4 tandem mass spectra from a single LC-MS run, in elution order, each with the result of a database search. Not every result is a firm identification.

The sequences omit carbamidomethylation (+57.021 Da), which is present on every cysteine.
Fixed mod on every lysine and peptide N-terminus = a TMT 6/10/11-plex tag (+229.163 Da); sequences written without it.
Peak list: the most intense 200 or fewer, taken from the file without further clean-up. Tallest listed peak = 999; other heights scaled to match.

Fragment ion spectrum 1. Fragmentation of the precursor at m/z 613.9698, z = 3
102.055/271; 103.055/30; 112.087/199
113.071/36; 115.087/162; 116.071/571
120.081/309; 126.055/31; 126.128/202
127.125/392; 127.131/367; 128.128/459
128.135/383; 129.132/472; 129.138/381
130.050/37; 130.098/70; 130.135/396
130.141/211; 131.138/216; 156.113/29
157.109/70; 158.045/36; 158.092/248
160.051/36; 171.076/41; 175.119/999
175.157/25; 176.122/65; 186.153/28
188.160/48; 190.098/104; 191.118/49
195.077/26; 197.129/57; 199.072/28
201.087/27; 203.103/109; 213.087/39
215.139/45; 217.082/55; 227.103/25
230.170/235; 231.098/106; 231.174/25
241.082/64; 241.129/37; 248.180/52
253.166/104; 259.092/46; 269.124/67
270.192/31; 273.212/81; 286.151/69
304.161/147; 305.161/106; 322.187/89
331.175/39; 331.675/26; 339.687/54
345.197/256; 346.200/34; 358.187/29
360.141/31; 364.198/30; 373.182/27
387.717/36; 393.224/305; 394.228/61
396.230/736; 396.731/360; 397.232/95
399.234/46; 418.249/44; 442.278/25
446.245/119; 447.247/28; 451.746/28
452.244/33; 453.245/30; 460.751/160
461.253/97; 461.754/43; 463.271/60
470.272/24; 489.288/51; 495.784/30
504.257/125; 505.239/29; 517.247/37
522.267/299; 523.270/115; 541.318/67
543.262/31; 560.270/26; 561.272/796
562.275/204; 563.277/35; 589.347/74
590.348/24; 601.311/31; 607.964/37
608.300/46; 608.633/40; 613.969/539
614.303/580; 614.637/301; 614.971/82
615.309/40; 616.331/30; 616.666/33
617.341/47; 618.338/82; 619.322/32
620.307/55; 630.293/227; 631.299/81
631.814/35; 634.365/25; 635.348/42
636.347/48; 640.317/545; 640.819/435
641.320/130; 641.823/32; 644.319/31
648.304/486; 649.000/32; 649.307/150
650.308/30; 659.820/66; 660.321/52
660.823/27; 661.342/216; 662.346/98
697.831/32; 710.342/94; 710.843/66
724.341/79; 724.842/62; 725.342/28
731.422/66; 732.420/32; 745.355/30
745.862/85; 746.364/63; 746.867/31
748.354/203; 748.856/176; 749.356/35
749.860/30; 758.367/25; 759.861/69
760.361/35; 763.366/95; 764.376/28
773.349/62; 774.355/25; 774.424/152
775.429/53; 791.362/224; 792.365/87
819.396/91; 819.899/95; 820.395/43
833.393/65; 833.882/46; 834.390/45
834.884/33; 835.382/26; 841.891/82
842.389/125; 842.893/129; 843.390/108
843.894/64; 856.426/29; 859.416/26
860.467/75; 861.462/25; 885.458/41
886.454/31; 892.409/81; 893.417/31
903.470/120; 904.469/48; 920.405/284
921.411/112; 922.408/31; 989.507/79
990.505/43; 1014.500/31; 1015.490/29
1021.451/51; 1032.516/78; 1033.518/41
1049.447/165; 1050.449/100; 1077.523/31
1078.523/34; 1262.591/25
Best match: DTDSE[Methyl]EEIREAFR
Reliability: 90%
PTMs: methylation on E5
Order not fixed by the main ion series: none
Annotation:
175.12 → y1
322.19 → y2
393.22 → y3
522.27 → y4
339.69 → y5^2
396.23 → y6^2
460.75 → y7^2
640.32 → y10^2
697.83 → y11^2
748.35 → y12^2
345.20 → b1
446.25 → b2
561.27 → b3
648.30 → b4
791.36 → b5
920.41 → b6
1049.45 → b7
659.82 → b9^2
724.34 → b10^2
759.86 → b11^2
833.39 → b12^2
157.11 → y1-H2O
158.09 → y1-NH3
504.26 → y4-H2O
505.24 → y4-NH3
661.34 → y5-NH3
331.18 → y5-NH3^2
774.42 → y6-NH3
387.72 → y6-NH3^2
903.47 → y7-NH3
451.75 → y7-H2O^2
1032.52 → y8-NH3
1262.59 → y10-NH3
543.26 → b3-H2O
630.29 → b4-H2O
773.35 → b5-H2O
418.25 → a2
620.31 → a4
763.37 → a5
892.41 → a6
1021.45 → a7
607.96 → precursor-H2O^3
613.97 → precursor^3
199.07 → internal TD-H2O
201.09 → internal EA
203.10 → internal SE[Methyl]-CO
213.09 → internal SE[Methyl]-H2O
217.08 → internal TD
231.10 → internal SE[Methyl]
241.08 → internal EE-H2O
259.09 → internal EE
270.19 → internal IR
286.15 → internal RE
360.14 → internal SE[Methyl]E
399.23 → internal EIR
470.27 → internal IREA
102.06 → Imm-E
112.09 → Imm-R-NH3
120.08 → Imm-F
230.17 → tag ion
126.13 → tag reporter
127.13 → tag reporter
127.13 → tag reporter
128.13 → tag reporter
128.14 → tag reporter
129.13 → tag reporter
129.14 → tag reporter
130.14 → tag reporter
130.14 → tag reporter
131.14 → tag reporter
176.12 → y1+i
231.17 → tag ion+i
331.68 → y5-NH3^2+i
346.20 → b1+i
394.23 → y3+i
396.73 → y6^2+i
397.23 → y6^2+2i
447.25 → b2+i
461.25 → y7^2+i
461.75 → y7^2+2i
523.27 → y4+i
562.28 → b3+i
563.28 → b3+2i
608.30 → precursor-H2O^3+i
608.63 → precursor-H2O^3+2i
614.30 → precursor^3+i
614.64 → precursor^3+2i
614.97 → precursor^3+3i
631.30 → b4-H2O+i
640.82 → y10^2+i
641.32 → y10^2+2i
641.82 → y10^2+3i
649.31 → b4+i
650.31 → b4+2i
660.32 → b9^2+i
660.82 → b9^2+2i
662.35 → y5-NH3+i
724.84 → b10^2+i
725.34 → b10^2+2i
748.86 → y12^2+i
749.36 → y12^2+2i
749.86 → y12^2+3i
760.36 → b11^2+i
764.38 → a5+i
774.36 → b5-H2O+i
775.43 → y6-NH3+i
792.37 → b5+i
893.42 → a6+i
904.47 → y7-NH3+i
921.41 → b6+i
922.41 → b6+2i
1033.52 → y8-NH3+i
1050.45 → b7+i

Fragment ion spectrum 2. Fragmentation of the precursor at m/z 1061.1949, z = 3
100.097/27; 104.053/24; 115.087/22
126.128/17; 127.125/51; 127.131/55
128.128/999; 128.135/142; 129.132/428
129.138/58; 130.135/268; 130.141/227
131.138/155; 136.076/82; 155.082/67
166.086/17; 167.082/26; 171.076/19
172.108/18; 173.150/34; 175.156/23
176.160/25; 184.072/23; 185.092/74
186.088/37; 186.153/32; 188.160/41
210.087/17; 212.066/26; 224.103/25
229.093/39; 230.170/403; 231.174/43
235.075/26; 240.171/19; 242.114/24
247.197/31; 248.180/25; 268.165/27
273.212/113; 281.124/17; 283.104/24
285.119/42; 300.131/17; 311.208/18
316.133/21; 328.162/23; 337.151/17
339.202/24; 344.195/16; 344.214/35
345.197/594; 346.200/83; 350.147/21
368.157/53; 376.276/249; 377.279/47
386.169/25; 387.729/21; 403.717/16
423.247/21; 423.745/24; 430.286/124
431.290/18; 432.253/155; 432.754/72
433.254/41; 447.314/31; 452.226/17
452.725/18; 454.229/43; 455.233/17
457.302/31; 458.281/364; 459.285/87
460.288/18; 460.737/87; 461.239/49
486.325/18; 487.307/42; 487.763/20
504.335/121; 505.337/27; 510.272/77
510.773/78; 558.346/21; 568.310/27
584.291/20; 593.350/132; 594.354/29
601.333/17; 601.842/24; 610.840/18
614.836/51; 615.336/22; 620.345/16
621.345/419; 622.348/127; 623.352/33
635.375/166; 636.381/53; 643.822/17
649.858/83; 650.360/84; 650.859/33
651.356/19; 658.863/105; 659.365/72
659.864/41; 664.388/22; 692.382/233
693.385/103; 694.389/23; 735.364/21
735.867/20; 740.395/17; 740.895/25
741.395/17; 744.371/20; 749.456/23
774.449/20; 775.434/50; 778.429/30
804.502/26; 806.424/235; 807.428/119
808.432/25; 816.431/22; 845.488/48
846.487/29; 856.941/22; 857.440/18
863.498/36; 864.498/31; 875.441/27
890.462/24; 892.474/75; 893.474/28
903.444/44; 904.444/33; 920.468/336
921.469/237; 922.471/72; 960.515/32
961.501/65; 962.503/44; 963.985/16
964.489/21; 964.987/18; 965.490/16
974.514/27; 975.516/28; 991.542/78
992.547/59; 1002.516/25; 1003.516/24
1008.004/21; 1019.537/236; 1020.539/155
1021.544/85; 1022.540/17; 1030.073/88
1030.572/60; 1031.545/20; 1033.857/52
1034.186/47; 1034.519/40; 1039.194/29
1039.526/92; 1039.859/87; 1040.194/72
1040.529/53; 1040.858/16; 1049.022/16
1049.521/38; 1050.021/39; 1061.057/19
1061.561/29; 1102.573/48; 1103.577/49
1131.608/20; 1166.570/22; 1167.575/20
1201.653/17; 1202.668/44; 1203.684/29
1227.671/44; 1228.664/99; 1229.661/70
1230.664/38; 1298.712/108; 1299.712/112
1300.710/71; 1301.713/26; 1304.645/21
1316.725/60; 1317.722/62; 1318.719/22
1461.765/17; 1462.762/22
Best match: DLYANTVLSCGTTM[Oxidation]YPGIADRMQK via the M+2 peak
Reliability: 50%
Also possible: DLYANTVLSCGTTM[Oxidation]YPGIADRMQ[Deamidated]K via the M+1 peak, probability 15%; DLYANTVLSCGTTMYP[Oxidation]GIADRMQK via the M+2 peak, probability 10%
Annotation for the first candidate:
376.28 → y1
504.34 → y2
635.38 → y3
345.20 → b1
458.28 → b2
621.35 → b3
692.38 → b4
806.42 → b5
486.33 → y2-H2O
487.31 → y2-NH3
774.45 → y4-NH3
387.73 → y4-NH3^2
960.52 → y6-NH3
1227.67 → y9-NH3
430.29 → a2
593.35 → a3
664.39 → a4
778.43 → a5
268.17 → internal PGI
339.20 → internal PGIA
454.23 → internal PGIAD
104.05 → Imm-M
136.08 → Imm-Y
230.17 → tag ion
126.13 → tag reporter
127.13 → tag reporter
127.13 → tag reporter
128.13 → tag reporter
128.14 → tag reporter
129.13 → tag reporter
129.14 → tag reporter
130.14 → tag reporter
130.14 → tag reporter
131.14 → tag reporter
231.17 → tag ion+i
346.20 → b1+i
377.28 → y1+i
431.29 → a2+i
455.23 → internal PGIAD+i
459.29 → b2+i
460.29 → b2+2i
505.34 → y2+i
594.35 → a3+i
622.35 → b3+i
623.35 → b3+2i
636.38 → y3+i
693.39 → b4+i
694.39 → b4+2i
807.43 → b5+i
808.43 → b5+2i
1228.66 → y9-NH3+i
1229.66 → y9-NH3+2i
1230.66 → y9-NH3+3i

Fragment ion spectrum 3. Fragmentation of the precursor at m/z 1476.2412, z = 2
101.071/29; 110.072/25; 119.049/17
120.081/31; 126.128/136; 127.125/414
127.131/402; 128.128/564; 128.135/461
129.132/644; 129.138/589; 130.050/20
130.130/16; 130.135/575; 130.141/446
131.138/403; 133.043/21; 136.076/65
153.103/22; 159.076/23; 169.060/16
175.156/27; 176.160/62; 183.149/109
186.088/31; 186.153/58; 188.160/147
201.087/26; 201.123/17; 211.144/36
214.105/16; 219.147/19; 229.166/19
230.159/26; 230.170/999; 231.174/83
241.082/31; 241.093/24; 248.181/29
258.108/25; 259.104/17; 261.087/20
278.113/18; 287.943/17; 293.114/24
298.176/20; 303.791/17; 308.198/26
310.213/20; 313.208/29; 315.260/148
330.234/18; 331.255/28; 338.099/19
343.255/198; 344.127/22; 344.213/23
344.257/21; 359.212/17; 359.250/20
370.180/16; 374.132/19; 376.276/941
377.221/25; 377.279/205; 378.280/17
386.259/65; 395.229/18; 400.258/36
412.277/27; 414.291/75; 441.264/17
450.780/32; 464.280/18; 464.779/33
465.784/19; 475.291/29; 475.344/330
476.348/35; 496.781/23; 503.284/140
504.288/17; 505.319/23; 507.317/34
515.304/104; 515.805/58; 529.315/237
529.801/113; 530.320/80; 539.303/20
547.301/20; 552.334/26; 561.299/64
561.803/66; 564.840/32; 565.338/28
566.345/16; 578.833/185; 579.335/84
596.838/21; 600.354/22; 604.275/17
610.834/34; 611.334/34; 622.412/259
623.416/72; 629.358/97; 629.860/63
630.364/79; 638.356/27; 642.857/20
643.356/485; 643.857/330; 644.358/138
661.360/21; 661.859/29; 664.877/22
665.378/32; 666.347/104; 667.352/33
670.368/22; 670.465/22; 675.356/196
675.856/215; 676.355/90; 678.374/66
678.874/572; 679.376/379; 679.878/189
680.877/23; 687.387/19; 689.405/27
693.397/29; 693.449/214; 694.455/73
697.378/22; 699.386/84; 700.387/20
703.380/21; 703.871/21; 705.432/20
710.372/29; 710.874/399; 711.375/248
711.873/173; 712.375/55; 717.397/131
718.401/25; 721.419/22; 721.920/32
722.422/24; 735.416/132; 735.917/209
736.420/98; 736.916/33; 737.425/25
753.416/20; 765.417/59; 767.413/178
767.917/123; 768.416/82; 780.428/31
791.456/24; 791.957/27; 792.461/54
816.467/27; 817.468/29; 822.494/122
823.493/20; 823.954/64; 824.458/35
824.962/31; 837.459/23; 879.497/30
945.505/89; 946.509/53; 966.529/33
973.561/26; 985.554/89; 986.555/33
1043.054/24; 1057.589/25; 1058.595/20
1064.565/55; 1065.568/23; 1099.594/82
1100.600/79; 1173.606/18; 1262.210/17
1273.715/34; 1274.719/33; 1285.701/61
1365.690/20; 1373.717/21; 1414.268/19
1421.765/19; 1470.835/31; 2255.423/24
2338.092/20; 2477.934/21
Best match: LCYVALGFEQ[Deamidated]EMATAASSSSLEK
Reliability: 50%
Also possible: LCYVALGFEQEMATAASSSSLEK via the M+1 peak, probability 5%
Deamidation and a 13C precursor both add about 1 Da.
Annotation for the first candidate:
376.28 → y1
505.32 → y2
705.43 → y4
792.46 → y5
879.50 → y6
966.53 → y7
343.26 → b1
503.28 → b2
666.35 → b3
765.42 → b4
359.25 → y1-NH3
315.26 → a1
475.29 → a2
638.36 → a3
737.43 → a4
120.08 → Imm-F
133.04 → Imm-C(cam)
136.08 → Imm-Y
230.17 → tag ion
126.13 → tag reporter
127.13 → tag reporter
127.13 → tag reporter
128.13 → tag reporter
128.14 → tag reporter
129.13 → tag reporter
129.14 → tag reporter
130.13 → tag reporter
130.14 → tag reporter
130.14 → tag reporter
131.14 → tag reporter
231.17 → tag ion+i
344.26 → b1+i
377.28 → y1+i
378.28 → y1+2i
504.29 → b2+i
667.35 → b3+i

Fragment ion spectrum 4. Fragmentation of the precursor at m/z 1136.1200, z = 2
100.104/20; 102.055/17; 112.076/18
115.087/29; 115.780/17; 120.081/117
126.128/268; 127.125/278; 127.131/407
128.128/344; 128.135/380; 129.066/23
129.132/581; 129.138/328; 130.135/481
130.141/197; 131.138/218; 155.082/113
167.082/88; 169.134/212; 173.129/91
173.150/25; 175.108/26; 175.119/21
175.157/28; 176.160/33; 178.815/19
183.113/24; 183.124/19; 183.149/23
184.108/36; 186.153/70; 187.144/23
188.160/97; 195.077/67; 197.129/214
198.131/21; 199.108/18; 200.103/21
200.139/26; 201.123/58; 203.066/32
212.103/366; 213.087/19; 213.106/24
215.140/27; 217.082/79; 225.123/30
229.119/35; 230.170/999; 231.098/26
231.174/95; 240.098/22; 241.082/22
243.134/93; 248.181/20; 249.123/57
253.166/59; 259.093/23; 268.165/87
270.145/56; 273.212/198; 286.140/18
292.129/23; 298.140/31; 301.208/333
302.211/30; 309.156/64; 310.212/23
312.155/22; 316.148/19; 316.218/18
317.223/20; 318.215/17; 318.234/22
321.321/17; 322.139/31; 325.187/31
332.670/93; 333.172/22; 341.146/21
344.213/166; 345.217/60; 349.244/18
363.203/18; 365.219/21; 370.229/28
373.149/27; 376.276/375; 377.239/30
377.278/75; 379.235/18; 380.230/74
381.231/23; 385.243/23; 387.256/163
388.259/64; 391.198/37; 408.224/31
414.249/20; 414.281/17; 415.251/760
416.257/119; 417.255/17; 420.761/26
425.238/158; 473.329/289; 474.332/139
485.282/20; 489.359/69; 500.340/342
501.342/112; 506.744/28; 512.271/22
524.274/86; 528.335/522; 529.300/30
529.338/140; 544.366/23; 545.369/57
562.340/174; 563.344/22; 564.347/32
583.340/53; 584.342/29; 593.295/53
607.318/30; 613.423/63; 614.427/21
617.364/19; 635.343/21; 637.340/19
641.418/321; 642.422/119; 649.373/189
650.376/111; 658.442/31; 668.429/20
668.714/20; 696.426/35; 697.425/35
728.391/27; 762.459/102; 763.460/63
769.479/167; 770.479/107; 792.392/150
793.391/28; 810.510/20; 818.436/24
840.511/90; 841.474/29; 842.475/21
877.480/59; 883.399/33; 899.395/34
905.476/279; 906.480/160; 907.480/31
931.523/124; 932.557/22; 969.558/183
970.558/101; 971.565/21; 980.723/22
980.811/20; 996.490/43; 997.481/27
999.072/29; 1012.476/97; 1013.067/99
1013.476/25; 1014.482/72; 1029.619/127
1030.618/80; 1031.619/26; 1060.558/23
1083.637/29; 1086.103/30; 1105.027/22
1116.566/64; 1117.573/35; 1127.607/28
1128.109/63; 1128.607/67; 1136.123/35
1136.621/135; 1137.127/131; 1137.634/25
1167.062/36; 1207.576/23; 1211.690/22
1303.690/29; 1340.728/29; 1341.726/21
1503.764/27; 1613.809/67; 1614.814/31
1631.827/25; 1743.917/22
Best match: ANLLQAEIEELRATLEQT
Reliability: 99%
PTMs: only the fixed ones
Order not fixed by the main ion series: I8-E9, R12-T18
Annotation:
818.44 → y7
931.52 → y8
1060.56 → y9
1743.92 → y15
301.21 → b1
415.25 → b2
528.34 → b3
641.42 → b4
769.48 → b5
840.51 → b6
969.56 → b7
1211.69 → b9
1340.73 → b10
102.06 → y1-H2O
231.10 → y2-NH3
1613.81 → y14-NH3
273.21 → a1
387.26 → a2
500.34 → a3
613.42 → a4
1127.61 → precursor-NH3^2
1136.12 → precursor^2
230.17 → tag ion
126.13 → tag reporter
127.13 → tag reporter
127.13 → tag reporter
128.13 → tag reporter
128.14 → tag reporter
129.13 → tag reporter
129.14 → tag reporter
130.14 → tag reporter
130.14 → tag reporter
131.14 → tag reporter
231.17 → tag ion+i
302.21 → b1+i
388.26 → a2+i
416.26 → b2+i
501.34 → a3+i
529.34 → b3+i
614.43 → a4+i
642.42 → b4+i
770.48 → b5+i
970.56 → b7+i
971.57 → b7+2i
1128.11 → precursor-NH3^2+i
1128.61 → precursor-NH3^2+2i
1341.73 → b10+i
1614.81 → y14-NH3+i

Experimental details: The origin of the sample is Mus musculus. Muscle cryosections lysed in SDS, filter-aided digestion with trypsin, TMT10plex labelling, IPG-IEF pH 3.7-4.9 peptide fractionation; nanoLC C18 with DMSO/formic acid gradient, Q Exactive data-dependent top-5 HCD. Sample conditions: strain: C57BL/6 background; material: tibialis anterior muscle; health: mixed: healthy and Duchenne muscular dystrophy models; time: 16 weeks of age; multiplexed genotypes: wild type, mdx, mdx52 (3 mice each); fraction: IEF fraction 23. Digest: trypsin. The measurements used Q Exactive as the mass spectrometer and HCD for fragmentation.